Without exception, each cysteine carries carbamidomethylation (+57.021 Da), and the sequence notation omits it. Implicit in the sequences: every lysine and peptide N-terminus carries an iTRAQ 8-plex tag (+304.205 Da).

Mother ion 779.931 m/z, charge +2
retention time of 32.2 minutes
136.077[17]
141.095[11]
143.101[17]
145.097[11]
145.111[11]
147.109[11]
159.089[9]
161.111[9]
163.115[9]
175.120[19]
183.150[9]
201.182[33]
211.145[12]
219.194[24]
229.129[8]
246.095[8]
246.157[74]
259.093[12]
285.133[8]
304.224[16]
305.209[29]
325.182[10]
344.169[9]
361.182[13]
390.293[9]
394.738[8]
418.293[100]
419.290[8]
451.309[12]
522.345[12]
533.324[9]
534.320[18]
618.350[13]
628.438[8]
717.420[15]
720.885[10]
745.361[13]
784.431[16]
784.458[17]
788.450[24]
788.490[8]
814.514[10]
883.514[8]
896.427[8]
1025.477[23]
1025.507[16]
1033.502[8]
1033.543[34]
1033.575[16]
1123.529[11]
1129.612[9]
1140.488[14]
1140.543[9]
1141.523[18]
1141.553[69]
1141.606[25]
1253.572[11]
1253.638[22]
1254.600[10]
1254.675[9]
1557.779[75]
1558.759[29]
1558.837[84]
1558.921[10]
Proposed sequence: LPLWPSAEN[Deamidated]AR (99%)
Mods: deamidation on N9; Chemical formula: C64[13C]7H111N18[15N]O20; Matched intensity: 27%; Cleavages seen: 6 of 10; Order taken from the database: P2-L3, P5-E8
Explained peaks: 159.089 Imm-W, 175.120 y1, 229.129 y2-NH3, 246.157 y2, 361.182 y3, 418.293 b1, 628.438 b3, 745.361 y7, 814.514 b4, 1141.553 y10

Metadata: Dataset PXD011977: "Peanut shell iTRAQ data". The sample comes from Arachis hypogaea. Sample conditions: run type: fraction series; material: shell; extract: high-pH reversed-phase peptide fraction; itraq channels: mixed treatment conditions. Digestion was done with trypsin. Spectra from TripleTOF 5600.